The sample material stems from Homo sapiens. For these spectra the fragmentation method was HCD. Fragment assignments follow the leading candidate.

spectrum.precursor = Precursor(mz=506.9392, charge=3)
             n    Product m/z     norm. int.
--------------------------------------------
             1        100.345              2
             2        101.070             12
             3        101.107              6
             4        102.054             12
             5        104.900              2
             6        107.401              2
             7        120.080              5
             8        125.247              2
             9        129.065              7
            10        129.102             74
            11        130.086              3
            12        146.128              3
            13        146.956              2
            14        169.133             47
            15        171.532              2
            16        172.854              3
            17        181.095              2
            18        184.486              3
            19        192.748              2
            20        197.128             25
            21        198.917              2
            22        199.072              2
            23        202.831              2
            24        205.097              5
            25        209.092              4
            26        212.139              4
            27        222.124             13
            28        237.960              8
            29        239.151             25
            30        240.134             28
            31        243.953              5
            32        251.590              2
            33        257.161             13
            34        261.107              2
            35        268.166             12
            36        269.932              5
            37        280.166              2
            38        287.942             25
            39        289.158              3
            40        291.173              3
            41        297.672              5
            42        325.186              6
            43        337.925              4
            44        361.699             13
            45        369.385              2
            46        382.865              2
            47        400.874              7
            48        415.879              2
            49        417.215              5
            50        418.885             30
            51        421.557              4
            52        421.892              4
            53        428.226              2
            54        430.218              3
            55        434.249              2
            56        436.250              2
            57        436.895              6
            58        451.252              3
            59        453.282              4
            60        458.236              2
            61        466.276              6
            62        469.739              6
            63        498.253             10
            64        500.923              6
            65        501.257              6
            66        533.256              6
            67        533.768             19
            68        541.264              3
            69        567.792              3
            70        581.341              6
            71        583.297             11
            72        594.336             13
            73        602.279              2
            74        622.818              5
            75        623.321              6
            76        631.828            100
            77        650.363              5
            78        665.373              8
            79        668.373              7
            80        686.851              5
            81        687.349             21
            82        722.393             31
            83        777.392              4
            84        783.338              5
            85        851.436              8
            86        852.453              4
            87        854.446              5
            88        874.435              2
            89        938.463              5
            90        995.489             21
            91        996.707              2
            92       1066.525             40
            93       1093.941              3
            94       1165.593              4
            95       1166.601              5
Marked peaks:
- imm(Q), 101.07
- a1, 101.11
- imm(E), 102.05
- b2-H2O^2, 120.08
- int AG, 129.07
- y1-H2O, 129.10
- y1-NH3, 130.09
- int PV-CO, 169.13
- int PV, 197.13
- b2-H2O, 239.15
- b2-NH3, 240.13
- b2, 257.16
- int PVA, 268.17
- y4-NH3^2, 289.16
- b6^2, 291.17
- y4^2, 297.67
- int QPV, 325.19
- y6^2, 361.70
- y7-H2O^2, 417.22
- y12^3, 421.56
- y12^3 13C, 421.89
- b4-NH3, 436.25
- b4, 453.28
- y3, 466.28
- y8^2, 469.74
- y9^2, 498.25
- parent-NH3^3, 501.26
- y10^2, 533.77
- int PVAGSE, 541.26
- b6, 581.34
- y11^2, 583.30
- y4, 594.34
- y12-H2O^2, 622.82
- y12-NH3^2, 623.32
- y12^2, 631.83
- b7-H2O, 650.36
- y5, 665.37
- b7, 668.37
- b13^2, 686.85
- y13-NH3^2, 687.35
- y6, 722.39
- y7, 851.44
- b9, 854.45
- y8, 938.46
- y9, 995.49
- y10, 1066.53
- y11, 1165.59
- y11 13C, 1166.60
Likeliest peptide: KQPVAGSEGAQYRK
Confidence: 99%
Also possible: none close
PTMs: none
Chemical formula: C65H107N21O21
Share of listed intensity explained: 76%
Cleavages seen: 11 of 13
Neutral mass: 1517.796 Da
Order not fixed by the main ion series: K1-Q2, Y12-R13